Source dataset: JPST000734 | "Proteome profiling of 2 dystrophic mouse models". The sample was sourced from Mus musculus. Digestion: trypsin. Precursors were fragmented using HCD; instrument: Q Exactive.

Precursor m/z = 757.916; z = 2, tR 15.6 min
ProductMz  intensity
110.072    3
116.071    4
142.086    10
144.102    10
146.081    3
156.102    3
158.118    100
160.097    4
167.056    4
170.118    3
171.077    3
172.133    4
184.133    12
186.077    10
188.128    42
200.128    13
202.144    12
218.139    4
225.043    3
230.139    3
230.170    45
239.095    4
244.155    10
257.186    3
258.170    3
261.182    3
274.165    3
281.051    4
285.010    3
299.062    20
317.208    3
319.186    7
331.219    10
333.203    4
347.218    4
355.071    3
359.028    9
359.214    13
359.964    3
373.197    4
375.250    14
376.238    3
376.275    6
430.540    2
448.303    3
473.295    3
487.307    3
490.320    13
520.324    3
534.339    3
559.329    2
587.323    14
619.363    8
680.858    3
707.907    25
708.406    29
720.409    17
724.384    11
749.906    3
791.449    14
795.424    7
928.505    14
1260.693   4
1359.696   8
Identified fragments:
110.072 → imm(H)
230.170 → intact tag
331.219 → a1
359.214 → b1
376.275 → y1
473.295 → y2-NH3
490.320 → y2
559.329 → a2
587.323 → b2
619.363 → y3
720.409 → y4
724.384 → b3
791.449 → y5
795.424 → b4
928.505 → y6
Ranking: {"[+229.1629]-EK[+100.0160]HATENK[+229.1629]": "good"}
Monoisotopic mass: 1513.8142 Da; Intensity explained: 29%; Measured neutral mass: 1513.817 Da; Stretches of unproven order: none